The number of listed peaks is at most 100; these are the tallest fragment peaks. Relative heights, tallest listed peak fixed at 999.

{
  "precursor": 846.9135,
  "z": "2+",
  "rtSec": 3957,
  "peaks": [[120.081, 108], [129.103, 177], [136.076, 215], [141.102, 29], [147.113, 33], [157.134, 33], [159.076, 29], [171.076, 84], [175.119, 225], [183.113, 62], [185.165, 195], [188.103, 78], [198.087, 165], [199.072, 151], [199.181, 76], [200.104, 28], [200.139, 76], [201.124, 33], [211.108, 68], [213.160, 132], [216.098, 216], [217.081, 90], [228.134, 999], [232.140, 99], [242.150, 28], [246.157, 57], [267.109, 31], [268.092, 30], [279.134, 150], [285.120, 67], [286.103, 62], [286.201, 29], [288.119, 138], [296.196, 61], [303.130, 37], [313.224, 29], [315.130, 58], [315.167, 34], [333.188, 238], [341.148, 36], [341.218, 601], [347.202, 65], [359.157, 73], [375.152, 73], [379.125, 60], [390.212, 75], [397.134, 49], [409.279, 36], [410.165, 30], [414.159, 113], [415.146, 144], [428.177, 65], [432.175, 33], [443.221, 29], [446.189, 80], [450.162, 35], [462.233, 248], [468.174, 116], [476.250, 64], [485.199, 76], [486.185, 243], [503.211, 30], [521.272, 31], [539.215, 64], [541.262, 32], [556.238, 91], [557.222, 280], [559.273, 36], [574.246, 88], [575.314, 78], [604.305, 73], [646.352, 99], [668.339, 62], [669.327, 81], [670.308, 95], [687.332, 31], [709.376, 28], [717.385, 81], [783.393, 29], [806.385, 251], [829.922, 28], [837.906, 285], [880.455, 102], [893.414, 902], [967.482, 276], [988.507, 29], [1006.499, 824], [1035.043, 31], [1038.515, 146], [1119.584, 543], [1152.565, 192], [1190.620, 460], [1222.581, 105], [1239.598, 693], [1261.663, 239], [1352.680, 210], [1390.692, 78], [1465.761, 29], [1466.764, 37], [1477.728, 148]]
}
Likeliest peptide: QSSEAALLSC[Carbamidomethyl]AIETGR 99%
Formula: C68H117N21O27S; Theoretical neutral mass: 1691.8148 Da; Precursor mass error: -1.4 ppm; Backbone bonds with an ion: 14 of 15; Source protein: Pseudouridine synthase (MXAN_5912, Q1CZX4); Protein positions: 225-240; Observed mass: 1691.812 Da
Explained peaks: internal-TG at 159.076 | y1 at 175.119 | internal-LS-H2O at 183.113 | a2 at 188.103 | b2-H2O at 198.087 | b2-NH3 at 199.072 | internal-LS at 201.124 | b2 at 216.098 | internal-SE at 217.081 | y2 at 232.140 | b3-H2O at 285.120 | b3-NH3 at 286.103 | internal-SEA at 288.119 | b3 at 303.130 | y3 at 333.188 | internal-SEAA at 359.157 | internal-SSEA at 375.152 | b4-H2O at 414.159 | b4-NH3 at 415.146 | b4 at 432.175 | y4 at 462.233 | b5-H2O at 485.199 | b5-NH3 at 486.185 | b5 at 503.211 | b6-H2O at 556.238 | b6-NH3 at 557.222 | b6 at 574.246 | y5 at 575.314 | y6 at 646.352 | b7-H2O at 669.327 | b7-NH3 at 670.308 | b7 at 687.332 | b8-NH3 at 783.393 | y7 at 806.385 | p-H2O²⁺ at 837.906 | y8 at 893.414 | y9 at 1006.499 | y10 at 1119.584 | y11 at 1190.620 | y12 at 1261.663 | y13 at 1390.692 | y14 at 1477.728

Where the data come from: The sample under study is from Myxococcus xanthus DK 1622. Conditions of this sample: strain: DK1622 derivative. The proteins underwent trypsin digestion. Instrument of acquisition: Q Exactive.